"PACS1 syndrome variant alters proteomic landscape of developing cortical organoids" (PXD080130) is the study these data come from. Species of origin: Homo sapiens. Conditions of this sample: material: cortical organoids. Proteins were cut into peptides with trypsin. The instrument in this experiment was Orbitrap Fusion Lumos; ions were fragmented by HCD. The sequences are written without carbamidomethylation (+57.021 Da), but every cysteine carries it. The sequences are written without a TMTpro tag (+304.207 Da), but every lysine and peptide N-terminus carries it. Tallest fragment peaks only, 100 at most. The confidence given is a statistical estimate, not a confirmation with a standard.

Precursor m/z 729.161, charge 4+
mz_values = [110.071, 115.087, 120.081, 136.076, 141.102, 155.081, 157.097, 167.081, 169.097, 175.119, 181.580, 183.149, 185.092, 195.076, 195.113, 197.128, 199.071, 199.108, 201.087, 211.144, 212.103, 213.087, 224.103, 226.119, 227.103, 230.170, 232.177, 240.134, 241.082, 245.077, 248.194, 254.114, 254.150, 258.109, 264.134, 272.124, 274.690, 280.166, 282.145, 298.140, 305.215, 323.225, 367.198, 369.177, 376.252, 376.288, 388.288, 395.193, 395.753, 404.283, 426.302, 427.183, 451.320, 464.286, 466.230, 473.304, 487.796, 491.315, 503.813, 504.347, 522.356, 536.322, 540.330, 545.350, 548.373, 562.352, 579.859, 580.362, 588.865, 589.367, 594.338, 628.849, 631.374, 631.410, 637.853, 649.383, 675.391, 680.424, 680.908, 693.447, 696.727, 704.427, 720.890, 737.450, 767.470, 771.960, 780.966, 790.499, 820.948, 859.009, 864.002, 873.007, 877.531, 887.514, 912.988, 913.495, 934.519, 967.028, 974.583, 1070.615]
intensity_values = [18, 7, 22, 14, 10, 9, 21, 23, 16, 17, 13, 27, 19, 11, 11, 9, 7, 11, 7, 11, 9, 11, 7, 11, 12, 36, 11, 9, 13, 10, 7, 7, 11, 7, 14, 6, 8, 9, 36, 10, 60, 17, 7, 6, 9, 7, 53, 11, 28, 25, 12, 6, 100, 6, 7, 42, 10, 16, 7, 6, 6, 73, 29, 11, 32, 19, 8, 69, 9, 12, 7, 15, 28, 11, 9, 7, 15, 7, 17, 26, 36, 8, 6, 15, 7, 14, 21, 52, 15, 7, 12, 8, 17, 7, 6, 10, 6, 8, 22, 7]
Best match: VSPS[Phospho]KSPSLSPSPPSPLEK (tentative, 50%); VS[Phospho]PSKSPSLSPSPPSPLEK (tentative, 40%); VSPSKS[Phospho]PSLSPSPPSPLEK (doubtful, 10%)
These differ only in where the modification sits.
Organism: Homo sapiens | Precursor neutral mass: 2912.615 Da
Fragment ions (top candidate): 451.320 = y1+, 580.362 = y2+, 693.447 = y3+, 790.499 = y4+, 395.753 = y4++, 877.531 = y5+, 974.583 = y6+, 487.796 = y6++, 536.322 = y7++, 404.283 = b1+, 491.315 = b2+, 594.338 = b5++, 637.853 = b6++, 562.352 = y2-H2O+, 473.304 = b2-H2O+, 545.350 = b5-H3PO4++, 588.865 = b6-H3PO4++, 628.849 = b6-H2O++, 680.908 = b8-H3PO4++, 720.890 = b8-H2O++, 737.450 = b9-H3PO4++, 780.966 = b10-H3PO4++, 820.948 = b10-H2O++, 873.007 = b12-H3PO4++, 912.988 = b12-H2O++, 376.288 = a1+, 254.114 = internal SPS-H2O, 264.134 = internal PSP-H2O, 272.124 = internal SPS, 282.145 = internal PSP, 369.177 = internal SPSP, 466.230 = internal PSPPS, 704.427 = internal KSPS, 305.215 = tag ion, 589.367 = b6-H3PO4++ M+1, 913.495 = b12-H2O++ M+1